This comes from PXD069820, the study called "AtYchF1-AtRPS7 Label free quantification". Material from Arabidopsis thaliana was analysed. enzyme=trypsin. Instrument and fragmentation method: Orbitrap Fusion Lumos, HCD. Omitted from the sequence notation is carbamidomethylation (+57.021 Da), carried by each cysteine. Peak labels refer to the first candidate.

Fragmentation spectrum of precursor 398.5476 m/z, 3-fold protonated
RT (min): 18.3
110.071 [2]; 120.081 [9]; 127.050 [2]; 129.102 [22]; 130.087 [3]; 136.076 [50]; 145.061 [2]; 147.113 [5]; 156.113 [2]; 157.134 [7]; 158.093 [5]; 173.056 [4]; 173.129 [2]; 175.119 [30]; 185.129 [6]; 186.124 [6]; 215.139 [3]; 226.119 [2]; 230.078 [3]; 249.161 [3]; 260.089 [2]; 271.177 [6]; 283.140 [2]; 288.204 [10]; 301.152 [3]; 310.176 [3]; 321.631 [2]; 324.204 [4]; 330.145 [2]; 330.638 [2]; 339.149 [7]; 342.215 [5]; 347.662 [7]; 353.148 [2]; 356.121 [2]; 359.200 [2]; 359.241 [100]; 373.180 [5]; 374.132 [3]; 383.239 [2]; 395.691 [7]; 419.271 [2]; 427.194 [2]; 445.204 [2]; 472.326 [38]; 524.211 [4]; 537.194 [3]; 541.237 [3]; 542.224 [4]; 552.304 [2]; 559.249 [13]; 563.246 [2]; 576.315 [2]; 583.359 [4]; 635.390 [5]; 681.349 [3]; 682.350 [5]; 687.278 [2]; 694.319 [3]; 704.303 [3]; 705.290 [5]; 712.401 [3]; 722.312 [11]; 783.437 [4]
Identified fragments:
GS-H2O internal: 127.050
Y immonium: 136.076
GS internal: 145.061
IA-CO internal: 157.134
y1-NH3: 158.093
DG internal: 173.056
y1: 175.119
IA internal: 185.129
b2: 186.124
DGS internal: 260.089
y2-NH3: 271.177
b3-H2O: 283.140
y2: 288.204
b3: 301.152
y3-NH3: 342.215
b7-NH3^2: 353.148
y3: 359.241
DGSN internal: 374.132
b5-H2O: 427.194
b5: 445.204
y4: 472.326
b6-H2O: 541.237
b6-NH3: 542.224
b6: 559.249
y5: 635.390
a7: 694.319
b7-H2O: 704.303
b7-NH3: 705.290
b7: 722.312
Possible sequences:
1. GKDGSNYIALR: 99%
PTMs: none
Calculated mass: 1192.6200 Da
Precursor mass error: +0.8 ppm
Bonds covered: 8 of 10
Protein: 20 kDa chaperonin, chloroplastic (CPN20, O65282)
Protein positions: 234-244
Organism: Arabidopsis thaliana
Neutral mass: 1192.621 Da
Order taken from the database: G1-K2, G4-S5
Likely also present: LGDGAAESLHVK, 3+, precursor 399.55. Ions: y1 147.113, y3 383.239, y5 583.359, y6 712.401, y7 783.437